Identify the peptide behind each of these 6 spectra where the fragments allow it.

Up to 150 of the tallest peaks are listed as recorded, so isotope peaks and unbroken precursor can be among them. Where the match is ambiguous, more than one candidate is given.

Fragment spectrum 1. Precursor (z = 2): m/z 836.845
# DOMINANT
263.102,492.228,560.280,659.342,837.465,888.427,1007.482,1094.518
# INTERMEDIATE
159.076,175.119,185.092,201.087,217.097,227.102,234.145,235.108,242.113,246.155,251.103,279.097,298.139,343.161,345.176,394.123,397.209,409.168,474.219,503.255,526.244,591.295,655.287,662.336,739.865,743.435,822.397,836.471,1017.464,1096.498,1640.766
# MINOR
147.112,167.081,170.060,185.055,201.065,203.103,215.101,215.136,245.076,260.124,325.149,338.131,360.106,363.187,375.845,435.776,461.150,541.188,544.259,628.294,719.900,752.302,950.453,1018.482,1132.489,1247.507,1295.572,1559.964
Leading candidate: FDYDDEPEAVEESK
Assignment confidence: 0.99
Modifications: none
Theoretical neutral mass: 1671.6788 Da
Source protein: SR-related and CTD-associated factor 4 (SCAF4, O95104)
Residues: 265-278
Order not shown by the fragments: F1-D2, P7-E8
Labelled peaks: y1 = 147.112 | y2 = 234.145 | a2 = 235.108 | b2 = 263.102 | internal PEA = 298.139 | y3-H2O = 345.176 | y3 = 363.187 | internal DYD = 394.123 | internal PEAV = 397.209 | y4-H2O = 474.219 | y4 = 492.228 | b4 = 541.188 | y5 = 591.295 | internal PEAVEE = 655.287 | y6 = 662.336 | y8 = 888.427 | y9 = 1017.464 | y10 = 1132.489 | y11 = 1247.507

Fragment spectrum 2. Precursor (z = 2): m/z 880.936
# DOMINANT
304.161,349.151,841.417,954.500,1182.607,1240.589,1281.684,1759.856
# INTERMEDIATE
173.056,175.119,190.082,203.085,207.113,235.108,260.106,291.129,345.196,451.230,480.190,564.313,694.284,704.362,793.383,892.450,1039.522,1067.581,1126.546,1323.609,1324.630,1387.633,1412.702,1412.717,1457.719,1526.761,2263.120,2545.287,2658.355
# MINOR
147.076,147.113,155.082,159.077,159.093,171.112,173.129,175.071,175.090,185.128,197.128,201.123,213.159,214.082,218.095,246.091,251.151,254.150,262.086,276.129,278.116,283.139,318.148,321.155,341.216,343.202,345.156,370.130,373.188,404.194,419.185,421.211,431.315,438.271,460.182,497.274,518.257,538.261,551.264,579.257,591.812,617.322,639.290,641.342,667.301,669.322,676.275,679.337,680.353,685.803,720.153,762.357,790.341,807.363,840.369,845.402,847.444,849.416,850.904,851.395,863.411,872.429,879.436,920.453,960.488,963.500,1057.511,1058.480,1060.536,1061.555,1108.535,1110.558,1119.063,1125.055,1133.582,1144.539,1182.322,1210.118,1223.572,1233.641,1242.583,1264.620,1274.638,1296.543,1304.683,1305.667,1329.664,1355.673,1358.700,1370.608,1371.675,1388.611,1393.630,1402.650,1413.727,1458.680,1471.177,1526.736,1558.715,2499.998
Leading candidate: AYNMVDIIHSVVDER
Assignment confidence: 0.99
Modifications: none
Theoretical neutral mass: 1759.8563 Da
Source protein: Propionyl-CoA carboxylase beta chain, mitochondrial (PCCB, P05166)
Residues: 313-327
Order not shown by the fragments: A1-Y2
Labelled peaks: y1 = 175.119 | a2 = 207.113 | internal NM-CO = 218.095 | b2 = 235.108 | internal NM = 246.091 | internal IH = 251.151 | internal YN = 278.116 | y2 = 304.161 | a3 = 321.155 | internal NMV = 345.156 | b3 = 349.151 | y3 = 419.185 | y7++ = 421.211 | internal NMVD = 460.182 | b4 = 480.190 | y4 = 518.257 | a5 = 551.264 | b5 = 579.257 | y10++ = 591.812 | y5 = 617.322 | y11++ = 641.342 | b6-H2O = 676.275 | b6 = 694.284 | y6 = 704.362 | b7-NH3 = 790.341 | b7 = 807.363 | y7 = 841.417 | precursor-NH3++ = 872.429 | b8 = 920.453 | y8 = 954.500 | b9 = 1057.511 | y9 = 1067.581 | b10-H2O = 1126.546 | b10 = 1144.539 | y10 = 1182.607 | y11 = 1281.684 | y12 = 1412.717 | y12 isotope = 1413.727 | b13 = 1457.719 | y13 = 1526.761

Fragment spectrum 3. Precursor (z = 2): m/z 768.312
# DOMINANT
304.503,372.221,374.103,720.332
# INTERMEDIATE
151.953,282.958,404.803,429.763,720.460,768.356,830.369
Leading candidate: QDM[Oxidation]GEEAEEEPQK
Assignment confidence: 0.60
Labelled peaks: y3 = 372.221 | b3-NH3 = 374.103

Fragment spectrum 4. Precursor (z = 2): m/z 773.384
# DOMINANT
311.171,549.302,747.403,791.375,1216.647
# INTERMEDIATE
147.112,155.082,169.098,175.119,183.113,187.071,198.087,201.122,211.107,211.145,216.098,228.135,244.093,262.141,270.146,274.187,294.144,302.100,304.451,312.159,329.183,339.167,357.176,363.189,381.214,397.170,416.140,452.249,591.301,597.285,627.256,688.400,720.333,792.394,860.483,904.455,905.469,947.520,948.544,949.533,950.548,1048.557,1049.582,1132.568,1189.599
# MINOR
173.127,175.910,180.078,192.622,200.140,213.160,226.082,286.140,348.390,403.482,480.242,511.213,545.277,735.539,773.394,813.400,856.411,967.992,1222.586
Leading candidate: INEGDLIAEVETDK
Assignment confidence: 0.99
Modifications: none
Theoretical neutral mass: 1544.7570 Da
Source protein: Dihydrolipoyllysine-residue acetyltransferase component of pyruvate dehydrogenase complex, mitochondrial (DLAT, P10515)
Residues: 119-132
Order not shown by the fragments: I1-N2, D5-L6, V10-E11
Labelled peaks: y1 = 147.112 | a2 = 200.140 | b2-NH3 = 211.107 | b2 = 228.135 | y2 = 262.141 | internal GDL = 286.140 | a3 = 329.183 | b3-H2O = 339.167 | b3 = 357.176 | y3 = 363.189 | b4-NH3 = 397.170 | internal NEGD = 416.140 | b5-H2O = 511.213 | y5 = 591.301 | y6 = 720.333 | y7 = 791.375 | y8 = 904.455 | y10 = 1132.568 | y11 = 1189.599

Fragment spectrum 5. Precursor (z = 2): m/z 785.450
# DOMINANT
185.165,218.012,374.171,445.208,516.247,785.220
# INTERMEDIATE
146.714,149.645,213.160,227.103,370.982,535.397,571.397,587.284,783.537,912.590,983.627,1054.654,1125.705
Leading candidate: [Acetyl]-MSLRQRLAQLVGR
Assignment confidence: 0.60
Labelled peaks: b3 = 374.171 | y8 = 912.590

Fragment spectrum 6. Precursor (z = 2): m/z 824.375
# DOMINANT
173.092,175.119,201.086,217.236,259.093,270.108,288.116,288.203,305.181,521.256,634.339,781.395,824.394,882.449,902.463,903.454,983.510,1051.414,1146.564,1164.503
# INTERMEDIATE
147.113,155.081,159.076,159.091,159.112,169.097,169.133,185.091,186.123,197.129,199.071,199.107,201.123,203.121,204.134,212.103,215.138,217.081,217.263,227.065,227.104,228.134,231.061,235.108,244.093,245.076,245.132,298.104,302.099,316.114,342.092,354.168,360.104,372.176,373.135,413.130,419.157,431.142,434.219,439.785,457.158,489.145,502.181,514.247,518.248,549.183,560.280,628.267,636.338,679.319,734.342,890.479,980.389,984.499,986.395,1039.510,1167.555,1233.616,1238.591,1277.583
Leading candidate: AEDDAYTTFISETGK
Assignment confidence: 0.99
Modifications: none
Theoretical neutral mass: 1646.7312 Da
Source protein: Nucleus accumbens-associated protein 1 (NACC1, Q96RE7)
Residues: 484-498
Order not shown by the fragments: A1-E2
Labelled peaks: y1 = 147.113 | a2 = 173.092 | y2-H2O = 186.123 | b2 = 201.086 | y2 = 204.134 | a3 = 288.116 | b3-H2O = 298.104 | internal DDA = 302.099 | y3 = 305.181 | b3 = 316.114 | internal EDD-H2O = 342.092 | internal EDD = 360.104 | b4-H2O = 413.130 | b4 = 431.142 | y4 = 434.219 | b5 = 502.181 | y5 = 521.256 | y6 = 634.339 | y7 = 781.395 | y8 = 882.449 | y9 = 983.510 | y10 = 1146.564

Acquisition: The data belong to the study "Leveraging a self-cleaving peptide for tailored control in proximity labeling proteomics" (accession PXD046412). Sample origin: Homo sapiens. Enzyme used for proteolysis: trypsin. Data were collected on Q Exactive HF. The software merged each recognised isotope cluster into one peak at charge 1.